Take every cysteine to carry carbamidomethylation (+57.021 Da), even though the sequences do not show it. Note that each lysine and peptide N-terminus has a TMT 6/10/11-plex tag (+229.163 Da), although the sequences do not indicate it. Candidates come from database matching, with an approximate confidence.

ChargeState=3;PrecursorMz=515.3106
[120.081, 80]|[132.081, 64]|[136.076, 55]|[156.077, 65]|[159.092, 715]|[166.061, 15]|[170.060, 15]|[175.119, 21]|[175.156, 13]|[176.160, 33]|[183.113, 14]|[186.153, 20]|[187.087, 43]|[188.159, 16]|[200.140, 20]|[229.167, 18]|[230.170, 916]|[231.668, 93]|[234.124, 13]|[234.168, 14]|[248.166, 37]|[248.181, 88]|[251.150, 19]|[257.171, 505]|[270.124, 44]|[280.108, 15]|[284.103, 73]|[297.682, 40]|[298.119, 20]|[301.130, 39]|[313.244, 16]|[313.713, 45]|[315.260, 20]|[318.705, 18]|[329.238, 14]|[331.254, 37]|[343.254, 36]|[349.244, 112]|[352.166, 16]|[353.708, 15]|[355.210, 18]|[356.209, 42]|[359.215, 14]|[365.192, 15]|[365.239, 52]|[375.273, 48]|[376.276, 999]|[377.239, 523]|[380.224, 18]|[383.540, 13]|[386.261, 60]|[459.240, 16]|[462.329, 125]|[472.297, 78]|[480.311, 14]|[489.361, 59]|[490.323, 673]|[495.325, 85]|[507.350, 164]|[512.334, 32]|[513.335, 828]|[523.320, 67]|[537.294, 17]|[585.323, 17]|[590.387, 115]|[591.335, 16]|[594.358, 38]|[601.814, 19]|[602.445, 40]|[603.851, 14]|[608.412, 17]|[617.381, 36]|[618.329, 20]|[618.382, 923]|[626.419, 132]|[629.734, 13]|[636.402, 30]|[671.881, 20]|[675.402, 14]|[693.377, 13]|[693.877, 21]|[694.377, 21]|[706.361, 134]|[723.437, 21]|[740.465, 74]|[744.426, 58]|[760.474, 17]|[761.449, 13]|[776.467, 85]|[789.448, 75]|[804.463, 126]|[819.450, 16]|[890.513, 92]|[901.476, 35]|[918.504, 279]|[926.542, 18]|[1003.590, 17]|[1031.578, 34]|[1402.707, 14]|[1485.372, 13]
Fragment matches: [(120.081, "immonium F"), (159.092, "immonium W"), (230.170, "whole tag"), (251.150, "IH internal"), (257.171, "y2^2"), (301.130, "WN internal"), (313.713, "y3^2"), (349.244, "a1"), (365.192, "NIH internal"), (376.276, "y1"), (377.239, "b1"), (462.329, "a2"), (490.323, "b2"), (495.325, "y2-H2O"), (513.335, "y2"), (590.387, "a3"), (608.412, "y3-H2O"), (618.382, "b3"), (626.419, "y3"), (723.437, "y4-NH3"), (740.465, "y4"), (776.467, "a4"), (804.463, "b4"), (890.513, "a5"), (901.476, "b5-NH3"), (918.504, "b5"), (926.542, "y5")]
Proposed sequence: FIQWNIHK (prob. 0.99)
Modifications: only the fixed ones
Molecular formula: C69[13C]8H116N16[15N]2O15
Precursor error: +1.5 ppm
Bonds covered: 7 of 7
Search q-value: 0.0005
Protein match: WD repeat-containing protein 91 (WDR91, A4D1P6)
Organism: Homo sapiens
Order not fixed by the main ion series: none

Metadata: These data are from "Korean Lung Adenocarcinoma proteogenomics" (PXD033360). The specimen is from Homo sapiens. Proteins were cut into peptides with trypsin. Which instrument and fragmentation? Q Exactive and HCD.